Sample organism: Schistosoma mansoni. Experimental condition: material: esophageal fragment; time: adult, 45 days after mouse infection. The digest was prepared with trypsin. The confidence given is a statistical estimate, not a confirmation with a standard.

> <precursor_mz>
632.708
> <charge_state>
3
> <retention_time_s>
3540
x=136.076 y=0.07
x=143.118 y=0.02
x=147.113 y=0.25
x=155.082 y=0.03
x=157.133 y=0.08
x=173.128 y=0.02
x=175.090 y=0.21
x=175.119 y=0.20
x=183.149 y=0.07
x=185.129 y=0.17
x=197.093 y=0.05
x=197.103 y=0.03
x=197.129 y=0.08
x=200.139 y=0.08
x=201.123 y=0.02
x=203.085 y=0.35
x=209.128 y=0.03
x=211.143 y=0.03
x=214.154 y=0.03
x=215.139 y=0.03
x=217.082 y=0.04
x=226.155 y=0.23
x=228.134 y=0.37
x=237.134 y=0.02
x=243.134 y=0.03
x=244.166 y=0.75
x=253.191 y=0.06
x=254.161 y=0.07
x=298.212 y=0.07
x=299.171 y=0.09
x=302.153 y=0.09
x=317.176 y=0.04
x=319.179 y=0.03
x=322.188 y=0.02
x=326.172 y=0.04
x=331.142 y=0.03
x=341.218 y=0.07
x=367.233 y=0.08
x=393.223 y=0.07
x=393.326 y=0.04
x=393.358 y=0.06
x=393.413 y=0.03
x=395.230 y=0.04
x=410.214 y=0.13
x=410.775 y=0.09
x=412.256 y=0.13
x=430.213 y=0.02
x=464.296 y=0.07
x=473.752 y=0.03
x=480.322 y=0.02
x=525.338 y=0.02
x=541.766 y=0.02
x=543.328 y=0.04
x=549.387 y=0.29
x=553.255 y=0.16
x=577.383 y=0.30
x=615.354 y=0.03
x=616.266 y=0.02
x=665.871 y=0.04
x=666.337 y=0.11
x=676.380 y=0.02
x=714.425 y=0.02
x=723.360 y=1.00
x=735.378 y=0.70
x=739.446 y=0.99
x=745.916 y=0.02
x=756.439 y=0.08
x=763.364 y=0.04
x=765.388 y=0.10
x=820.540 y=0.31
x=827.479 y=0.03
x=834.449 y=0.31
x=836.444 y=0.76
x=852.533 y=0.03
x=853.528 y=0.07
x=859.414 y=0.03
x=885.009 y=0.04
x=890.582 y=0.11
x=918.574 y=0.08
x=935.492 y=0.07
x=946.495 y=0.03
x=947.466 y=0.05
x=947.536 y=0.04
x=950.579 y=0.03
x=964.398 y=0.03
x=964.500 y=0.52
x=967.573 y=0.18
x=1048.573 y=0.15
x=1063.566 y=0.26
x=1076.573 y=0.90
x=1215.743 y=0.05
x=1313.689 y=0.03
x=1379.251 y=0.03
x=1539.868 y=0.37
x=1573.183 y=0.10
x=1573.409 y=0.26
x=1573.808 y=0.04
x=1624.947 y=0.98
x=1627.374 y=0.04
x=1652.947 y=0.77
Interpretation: VN(-17.03)GRPLDVLEPRPLLPK
Probability: 70%
Could also be: -
Precursor neutral mass: 1895.102 Da
Peak labels: a15 = 1624.947, b10 = 1076.573, b15 = 1652.947, y2 = 244.166, b7 = 735.378, b14 = 1539.868, b8 = 834.449, y7 = 820.540, internal-PRPLL = 577.383, y1 = 147.113, y2-H2O = 226.155, a10 = 1048.573, b4 = 410.214, y7^2 = 410.775, internal-PRPL = 464.296, b2 = 197.093, b9 = 947.536, internal-PLD = 326.172